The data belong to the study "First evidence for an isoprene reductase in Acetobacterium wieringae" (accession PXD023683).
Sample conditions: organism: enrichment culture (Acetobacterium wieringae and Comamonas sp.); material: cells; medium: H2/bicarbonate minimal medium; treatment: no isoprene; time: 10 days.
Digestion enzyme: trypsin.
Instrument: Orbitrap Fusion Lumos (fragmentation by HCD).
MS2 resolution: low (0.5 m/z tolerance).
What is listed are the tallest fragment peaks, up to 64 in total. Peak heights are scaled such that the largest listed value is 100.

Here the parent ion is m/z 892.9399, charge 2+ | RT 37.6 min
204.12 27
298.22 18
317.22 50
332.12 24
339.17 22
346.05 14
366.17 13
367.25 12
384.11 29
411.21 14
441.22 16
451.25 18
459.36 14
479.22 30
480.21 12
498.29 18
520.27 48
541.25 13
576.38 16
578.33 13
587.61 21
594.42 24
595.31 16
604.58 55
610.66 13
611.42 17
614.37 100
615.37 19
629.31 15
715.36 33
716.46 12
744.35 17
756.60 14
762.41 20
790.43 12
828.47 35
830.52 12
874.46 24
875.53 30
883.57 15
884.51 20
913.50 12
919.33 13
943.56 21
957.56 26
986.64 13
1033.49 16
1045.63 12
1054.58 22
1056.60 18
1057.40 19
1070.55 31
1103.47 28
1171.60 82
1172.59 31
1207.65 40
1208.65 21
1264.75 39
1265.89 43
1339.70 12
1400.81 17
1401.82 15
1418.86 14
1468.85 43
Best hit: DTDFVHIDIDPAEIGK - 0.99
Calculated monoisotopic mass: 1783.8628 Da; Mass error: +1.3 ppm; Intensity explained: 49%; Precursor neutral mass: 1783.865 Da; Residues whose order the peaks leave open: D1-D3, P11-A12, G15-K16
Ions assigned:
204.12	y2
317.22	y3
332.12	b3
451.25	a4
479.22	b4
480.21	b4 iso1
578.33	b5
604.58	y11^2+
614.37	y6
615.37	y6 iso1
715.36	b6
716.46	b6 iso1
828.47	b7
943.56	b8
957.56	y9
1056.60	b9
1070.55	y10
1171.60	b10
1172.59	b10 iso1
1207.65	y11
1208.65	y11 iso1
1339.70	b12
1468.85	b13